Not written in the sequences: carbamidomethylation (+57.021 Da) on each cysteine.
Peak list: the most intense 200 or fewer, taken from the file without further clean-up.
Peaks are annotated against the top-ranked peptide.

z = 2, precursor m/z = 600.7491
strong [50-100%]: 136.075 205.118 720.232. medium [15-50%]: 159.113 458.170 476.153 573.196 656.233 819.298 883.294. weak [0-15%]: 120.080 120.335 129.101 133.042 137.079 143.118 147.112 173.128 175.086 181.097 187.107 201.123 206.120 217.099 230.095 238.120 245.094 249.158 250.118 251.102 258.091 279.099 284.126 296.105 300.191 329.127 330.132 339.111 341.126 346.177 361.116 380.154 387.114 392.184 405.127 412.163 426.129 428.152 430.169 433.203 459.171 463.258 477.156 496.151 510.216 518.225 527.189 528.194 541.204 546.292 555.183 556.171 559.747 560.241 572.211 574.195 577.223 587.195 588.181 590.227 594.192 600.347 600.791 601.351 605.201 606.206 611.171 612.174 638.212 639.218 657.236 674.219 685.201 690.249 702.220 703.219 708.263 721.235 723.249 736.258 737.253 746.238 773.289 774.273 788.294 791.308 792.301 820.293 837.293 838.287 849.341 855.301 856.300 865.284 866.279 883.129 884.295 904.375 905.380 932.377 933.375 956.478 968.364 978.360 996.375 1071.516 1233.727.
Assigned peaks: 205.12 = y2 +SV | 245.09 = b2 +M[Oxidation]P | 405.13 = b3 +C | 605.20 = b5 +AE | 720.23 = b6 +D | 883.29 = b7 +Y | 996.38 = b8 +L | 187.11 = y2-H2O | 300.19 = y3-H2O | 463.26 = y4-H2O | 181.10 = b2-CH4SO | 341.13 = b3-CH4SO | 387.11 = b3-H2O | 412.16 = b4-CH4SO | 541.20 = b5-CH4SO | 587.20 = b5-H2O | 656.23 = b6-CH4SO | 702.22 = b6-H2O | 819.30 = b7-CH4SO | 865.28 = b7-H2O | 932.38 = b8-CH4SO | 978.36 = b8-H2O | 217.10 = a2 | 855.30 = a7 | 173.13 = int LS-CO | 201.12 = int LS | 230.10 = int PC-CO | 251.10 = int DY-CO | 258.09 = int PC | 279.10 = int DY | 329.13 = int PCA | 361.12 = int CAE | 392.18 = int DYL | 458.17 = int PCAE | 573.20 = int PCAED | 736.26 = int PCAEDY | 133.04 = imm. C(cam) | 136.08 = imm. Y | 137.08 = imm. Y isotope | 206.12 = y2 isotope | 330.13 = int PCA isotope | 459.17 = int PCAE isotope | 574.20 = int PCAED isotope | 606.21 = b5 isotope | 657.24 = b6-CH4SO isotope | 703.22 = b6-H2O isotope | 721.24 = b6 isotope | 856.30 = a7 isotope | 884.30 = b7 isotope | 933.38 = b8-CH4SO isotope
Sequence: M[Oxidation]PCAEDYLSV (strong, 95%)
PTMs: oxidation on M1; Elemental formula: C50H77N11O19S2; Monoisotopic mass: 1199.4839 Da; Error: -0.2 ppm; Intensity explained: 71%; Cleavages seen: 6 of 9; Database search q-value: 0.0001; Protein: Albumin (ALB, P02768); Protein positions: 470-479; Precursor neutral mass: 1199.484 Da; Specificity: one end was not made by the enzyme; Residues whose order the peaks leave open: M1-P2, A4-E5, S9-V10

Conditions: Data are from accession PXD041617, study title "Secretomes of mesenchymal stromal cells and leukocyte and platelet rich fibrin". The sample was prepared from Homo sapiens. Enzymatic digestion was performed using trypsin. Instrument and fragmentation method: LTQ Orbitrap Elite, HCD.